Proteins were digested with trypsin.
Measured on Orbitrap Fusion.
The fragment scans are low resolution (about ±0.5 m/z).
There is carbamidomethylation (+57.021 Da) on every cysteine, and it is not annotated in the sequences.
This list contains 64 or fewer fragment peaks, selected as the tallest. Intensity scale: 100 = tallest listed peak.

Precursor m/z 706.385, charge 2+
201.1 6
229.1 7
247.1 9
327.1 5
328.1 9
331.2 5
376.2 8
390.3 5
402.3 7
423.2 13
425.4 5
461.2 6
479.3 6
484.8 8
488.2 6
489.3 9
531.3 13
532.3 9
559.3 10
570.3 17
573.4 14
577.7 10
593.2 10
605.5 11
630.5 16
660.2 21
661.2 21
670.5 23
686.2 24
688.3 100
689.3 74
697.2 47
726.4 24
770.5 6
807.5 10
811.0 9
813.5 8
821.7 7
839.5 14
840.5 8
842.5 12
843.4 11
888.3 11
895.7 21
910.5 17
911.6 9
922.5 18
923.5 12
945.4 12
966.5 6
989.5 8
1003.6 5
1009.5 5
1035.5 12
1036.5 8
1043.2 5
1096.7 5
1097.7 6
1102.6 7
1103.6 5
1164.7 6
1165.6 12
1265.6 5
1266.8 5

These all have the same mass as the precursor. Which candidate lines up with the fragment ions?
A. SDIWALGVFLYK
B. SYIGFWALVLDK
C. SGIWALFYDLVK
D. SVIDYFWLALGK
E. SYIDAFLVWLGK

A fits best. Matched ions (b and y): 13 for A, 2 for B, 3 for C, 2 for D and 3 for E.

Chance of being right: 99%
What each peak is: 423.2 y3, 570.3 y4, 605.5 y10++, 686.2 b6, 697.2 precursor-H2O++, 726.4 y6, 839.5 y7, 840.5 y7 13C, 842.5 b8, 910.5 y8, 911.6 y8 13C, 989.5 b9, 1096.7 y9, 1102.6 b10, 1103.6 b10 13C, 1265.6 b11